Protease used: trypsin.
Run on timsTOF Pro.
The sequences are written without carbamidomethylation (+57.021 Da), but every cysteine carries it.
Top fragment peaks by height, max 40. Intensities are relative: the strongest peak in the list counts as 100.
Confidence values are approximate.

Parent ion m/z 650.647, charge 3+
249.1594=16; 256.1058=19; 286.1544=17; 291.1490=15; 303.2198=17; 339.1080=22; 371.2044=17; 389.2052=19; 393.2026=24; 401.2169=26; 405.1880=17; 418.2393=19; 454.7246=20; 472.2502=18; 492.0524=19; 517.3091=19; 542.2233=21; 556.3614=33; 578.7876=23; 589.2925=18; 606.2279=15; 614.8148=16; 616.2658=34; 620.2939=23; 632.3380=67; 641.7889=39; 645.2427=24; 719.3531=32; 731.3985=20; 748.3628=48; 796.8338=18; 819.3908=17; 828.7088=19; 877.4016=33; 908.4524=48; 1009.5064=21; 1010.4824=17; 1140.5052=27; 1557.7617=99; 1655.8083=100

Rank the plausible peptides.
* FFPPSFAFTEFDVDRK | 0.99

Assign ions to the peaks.
303.22: y2, 418.24: y3, 517.31: y4, 632.34: y5, 908.45: y7, 454.72: y7++, 1009.51: y8, 578.79: y9++, 1655.81: y14, 401.22: y3-NH3, 819.39: y14-H2O++, 371.20: internal-VDR

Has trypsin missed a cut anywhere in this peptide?
1 altogether: after R15.

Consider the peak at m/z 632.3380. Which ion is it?
m/z 632.3380 is identified as y5, representing the last 5 residues (DVDRK), charge 1+.

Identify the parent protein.
Complement C4B (Chido/Rodgers blood group) (c4b, A0A8D0CMF4, Sander lucioperca), residues 760 to 775.